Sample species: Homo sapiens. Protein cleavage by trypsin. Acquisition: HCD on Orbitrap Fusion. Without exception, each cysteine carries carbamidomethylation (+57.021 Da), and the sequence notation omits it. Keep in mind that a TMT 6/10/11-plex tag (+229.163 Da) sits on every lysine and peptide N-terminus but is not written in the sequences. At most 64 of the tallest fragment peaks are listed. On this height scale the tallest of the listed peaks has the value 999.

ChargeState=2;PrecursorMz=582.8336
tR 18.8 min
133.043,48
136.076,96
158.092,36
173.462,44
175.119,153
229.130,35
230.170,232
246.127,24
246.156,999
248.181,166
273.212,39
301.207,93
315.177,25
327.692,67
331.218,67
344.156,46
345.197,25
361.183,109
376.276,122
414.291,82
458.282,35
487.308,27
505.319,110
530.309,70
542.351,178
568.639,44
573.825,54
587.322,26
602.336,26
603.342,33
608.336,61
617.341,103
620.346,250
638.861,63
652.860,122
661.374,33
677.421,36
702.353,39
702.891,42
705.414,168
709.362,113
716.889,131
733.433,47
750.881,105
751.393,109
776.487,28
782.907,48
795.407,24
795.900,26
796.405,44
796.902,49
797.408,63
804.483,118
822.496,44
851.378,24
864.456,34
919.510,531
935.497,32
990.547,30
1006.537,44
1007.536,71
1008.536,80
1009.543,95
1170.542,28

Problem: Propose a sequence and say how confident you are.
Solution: ALQYVN[Deamidated]AR
Conf.: confident
Alternatives: none close

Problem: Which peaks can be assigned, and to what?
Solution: {"136.076": "Imm-Y", "158.092": "y1-NH3", "175.119": "y1", "229.130": "y2-NH3", "230.170": "whole tag", "246.156": "y2", "273.212": "a1", "301.207": "b1", "344.156": "y3-NH3", "361.183": "y3", "414.291": "b2", "542.351": "b3", "573.825": "prec-H2O 2+", "677.421": "a4", "705.414": "b4", "776.487": "a5", "804.483": "b5", "864.456": "y7", "919.510": "b6", "990.547": "b7"}

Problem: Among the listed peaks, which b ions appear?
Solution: b1, b2, b3, b4, b5, b6 and b7.

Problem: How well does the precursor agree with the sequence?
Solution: The theoretical value, m/z 582.8324, yields a relative error of +2.1 ppm.

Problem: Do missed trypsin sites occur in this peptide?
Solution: Missed cleavages: none.